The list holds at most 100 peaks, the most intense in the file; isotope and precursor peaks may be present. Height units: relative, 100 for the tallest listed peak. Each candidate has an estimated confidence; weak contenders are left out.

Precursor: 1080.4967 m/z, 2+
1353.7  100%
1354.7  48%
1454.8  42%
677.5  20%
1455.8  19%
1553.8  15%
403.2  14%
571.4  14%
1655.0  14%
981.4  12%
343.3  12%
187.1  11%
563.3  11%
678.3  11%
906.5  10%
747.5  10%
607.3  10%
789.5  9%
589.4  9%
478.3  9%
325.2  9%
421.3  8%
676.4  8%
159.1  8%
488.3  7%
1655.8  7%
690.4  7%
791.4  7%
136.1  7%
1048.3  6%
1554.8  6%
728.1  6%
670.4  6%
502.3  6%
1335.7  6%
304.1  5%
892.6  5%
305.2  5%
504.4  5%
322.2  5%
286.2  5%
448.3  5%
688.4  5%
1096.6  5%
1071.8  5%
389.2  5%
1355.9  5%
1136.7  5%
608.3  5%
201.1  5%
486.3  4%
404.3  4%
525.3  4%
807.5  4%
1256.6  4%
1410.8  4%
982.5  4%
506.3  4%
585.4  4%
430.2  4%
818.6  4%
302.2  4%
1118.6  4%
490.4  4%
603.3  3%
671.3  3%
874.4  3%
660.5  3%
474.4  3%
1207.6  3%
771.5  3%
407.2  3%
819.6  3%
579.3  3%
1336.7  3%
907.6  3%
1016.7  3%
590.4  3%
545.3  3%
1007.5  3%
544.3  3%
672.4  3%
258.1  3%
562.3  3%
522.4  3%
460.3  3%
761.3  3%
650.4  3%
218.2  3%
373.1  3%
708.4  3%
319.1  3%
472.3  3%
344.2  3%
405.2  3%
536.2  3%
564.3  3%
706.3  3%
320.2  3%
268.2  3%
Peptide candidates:
  SVVGYTVTPC[Carbamidomethyl]DM[Oxidation]ASIDETAK - near certain, 99%
Formula: C90H146N22O35S2
Theoretical neutral mass: 2158.9762 Da
Cleavages seen: 15 of 19
Source protein: GAP45 (TGME49_223940, S8GEQ1)
Residues: 192-211
Species: Toxoplasma gondii
Peaks accounted for: [(136.1, "imm(Y)"), (159.1, "a2"), (187.1, "b2"), (201.1, "y2-NH3"), (218.2, "y2"), (258.1, "a3"), (268.2, "b3-H2O"), (286.2, "b3"), (302.2, "y3-NH3"), (319.1, "y3"), (325.2, "b4-H2O"), (343.3, "b4"), (448.3, "y4"), (478.3, "a5"), (488.3, "b5-H2O"), (506.3, "b5"), (545.3, "y5-H2O"), (563.3, "y5"), (564.3, "y5 13C"), (589.4, "b6-H2O"), (590.4, "b6-H2O 13C"), (607.3, "b6"), (608.3, "b6 13C"), (676.4, "y6"), (677.5, "y12^2+"), (688.4, "b7-H2O"), (706.3, "b7"), (789.5, "b8-H2O"), (807.5, "b8"), (981.4, "y9"), (982.5, "y9 13C"), (1096.6, "y10"), (1256.6, "y11"), (1335.7, "y12-H2O"), (1353.7, "y12"), (1354.7, "y12 13C"), (1454.8, "y13"), (1455.8, "y13 13C"), (1553.8, "y14"), (1554.8, "y14 13C"), (1655.0, "y15"), (1655.8, "y15 13C")]

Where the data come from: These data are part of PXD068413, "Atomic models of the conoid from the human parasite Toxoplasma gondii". The sample originates from Toxoplasma gondii. The sample was digested using trypsin. Recorded on Orbitrap Eclipse. Fragments were measured at unit resolution, so match them within 0.5 m/z.